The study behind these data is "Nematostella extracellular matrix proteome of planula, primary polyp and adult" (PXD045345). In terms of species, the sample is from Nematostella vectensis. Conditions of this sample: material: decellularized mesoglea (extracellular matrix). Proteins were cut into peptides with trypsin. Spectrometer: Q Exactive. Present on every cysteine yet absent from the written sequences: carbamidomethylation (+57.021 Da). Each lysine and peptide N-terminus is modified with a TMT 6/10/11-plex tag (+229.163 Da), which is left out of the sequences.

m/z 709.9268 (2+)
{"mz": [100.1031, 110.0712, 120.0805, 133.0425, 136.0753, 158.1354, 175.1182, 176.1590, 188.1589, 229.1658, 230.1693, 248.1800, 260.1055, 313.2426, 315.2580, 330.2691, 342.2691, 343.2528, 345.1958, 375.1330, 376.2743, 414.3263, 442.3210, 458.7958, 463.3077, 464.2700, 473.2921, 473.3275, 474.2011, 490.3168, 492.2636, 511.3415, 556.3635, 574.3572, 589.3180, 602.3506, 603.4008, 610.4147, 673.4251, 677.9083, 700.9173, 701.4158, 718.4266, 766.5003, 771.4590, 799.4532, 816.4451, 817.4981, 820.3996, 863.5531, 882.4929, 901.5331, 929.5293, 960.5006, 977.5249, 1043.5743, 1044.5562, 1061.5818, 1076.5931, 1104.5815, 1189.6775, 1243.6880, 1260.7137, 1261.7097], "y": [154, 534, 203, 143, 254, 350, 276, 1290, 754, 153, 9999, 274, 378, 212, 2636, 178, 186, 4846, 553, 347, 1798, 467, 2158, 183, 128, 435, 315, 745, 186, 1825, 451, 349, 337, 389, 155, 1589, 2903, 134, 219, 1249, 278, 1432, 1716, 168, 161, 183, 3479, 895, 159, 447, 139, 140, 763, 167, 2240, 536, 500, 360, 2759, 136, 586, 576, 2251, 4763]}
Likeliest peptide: IVCVDINK
Assignment confidence: 99%
Modifications: only the fixed ones | Chemical formula: C57[13C]8H113N13[15N]2O17S | Calculated monoisotopic mass: 1417.8369 Da | Error: +1.5 ppm | Matched intensity: 69% | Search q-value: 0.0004 | Species: Nematostella vectensis
Annotation: 133.0425 (Imm-C(cam)) | 230.1693 (whole tag) | 260.1055 (int VC) | 315.2580 (a1) | 343.2528 (b1) | 375.1330 (int CVD) | 376.2743 (y1) | 414.3263 (a2) | 442.3210 (b2) | 473.2921 (y2-NH3) | 474.2011 (int VCVD) | 490.3168 (y2) | 574.3572 (a3) | 602.3506 (b3) | 603.4008 (y3) | 673.4251 (a4) | 700.9173 (precursor-H2O^2+) | 701.4158 (b4) | 718.4266 (y4) | 816.4451 (b5) | 817.4981 (y5) | 901.5331 (a6) | 929.5293 (b6) | 960.5006 (y6-NH3) | 977.5249 (y6) | 1043.5743 (b7) | 1076.5931 (y7)